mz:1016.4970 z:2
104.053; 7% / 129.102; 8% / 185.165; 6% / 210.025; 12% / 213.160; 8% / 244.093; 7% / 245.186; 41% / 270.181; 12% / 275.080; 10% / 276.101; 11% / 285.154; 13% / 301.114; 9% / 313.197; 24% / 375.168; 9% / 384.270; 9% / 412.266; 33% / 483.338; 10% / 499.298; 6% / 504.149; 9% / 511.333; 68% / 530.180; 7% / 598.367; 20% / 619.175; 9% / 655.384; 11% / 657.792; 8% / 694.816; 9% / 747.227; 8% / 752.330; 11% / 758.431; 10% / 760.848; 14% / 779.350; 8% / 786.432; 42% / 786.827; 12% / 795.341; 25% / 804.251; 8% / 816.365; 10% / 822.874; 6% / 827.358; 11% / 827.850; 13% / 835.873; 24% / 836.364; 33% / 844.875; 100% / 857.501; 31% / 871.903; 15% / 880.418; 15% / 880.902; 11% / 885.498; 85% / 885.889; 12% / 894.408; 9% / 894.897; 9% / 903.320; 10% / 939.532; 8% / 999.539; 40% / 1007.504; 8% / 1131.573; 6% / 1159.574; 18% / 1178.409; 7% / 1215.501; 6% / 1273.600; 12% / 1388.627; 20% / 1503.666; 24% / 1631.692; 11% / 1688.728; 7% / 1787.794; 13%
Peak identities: 245.186 is y2 +LL, 313.197 is b3 +VGR, 412.266 is b4 +V, 511.333 is b5 +V, 598.367 is b6 +S, 655.384 is b7 +G, 786.432 is b8 +M, 885.498 is b9 +V, 999.539 is b10 +N, 1159.574 is b11 +C[Carbamidomethyl], 1273.600 is b12 +N, 1388.627 is b13 +D, 694.816 is b13(2+), 1503.666 is b14 +D, 752.330 is b14(2+), 816.365 is b15(2+) +Q, 1688.728 is b16 +G, 844.875 is b16(2+), 1787.794 is b17 +V, 894.408 is b17(2+), 835.873 is b16-H2O(2+), 836.364 is b16-NH3(2+), 885.889 is b17-NH3(2+), 129.102 is a2, 384.270 is a4, 483.338 is a5, 758.431 is a8, 857.501 is a9, 1131.573 is a11, 1007.504 is parent-H2O(2+), 185.165 is internal-VL-CO, 213.160 is internal-VL, 244.093 is internal-DQ, 270.181 is internal-GVL, 275.080 is internal-NC[Carbamidomethyl], 276.101 is internal-SGM, 285.154 is internal-QGV, 301.114 is internal-DQG, 375.168 is internal-VSGM, 504.149 is internal-NC[Carbamidomethyl]ND, 104.053 is M immonium
Proposed sequence: VGRVVSGMVNC[Carbamidomethyl]NDDQGVLL (confidence 0.99)
Modifications: carbamidomethylation on C11 | Chemical formula: C83H142N26O29S2 | Calculated mass: 2030.9877 Da | Precursor error: -4.1 ppm | Cleavages seen: 15 of 18 | Protein match: Protein-glutamine gamma-glutamyltransferase 2 (TGM2, P21980) | Organism: Homo sapiens | Precursor neutral mass: 2030.979 Da

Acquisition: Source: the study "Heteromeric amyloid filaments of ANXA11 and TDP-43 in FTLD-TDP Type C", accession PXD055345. The specimen is from Homo sapiens. Recorded for this sample: material: prefrontal cortex, sarkosyl-insoluble filament extract; clinical group: FTLD-TDP type C; extract: sarkosyl-insoluble, chymotrypsin digest; fraction: 4. The protease used was chymotrypsin. Peptides were fragmented with HCD and the spectra were recorded on Q Exactive Plus.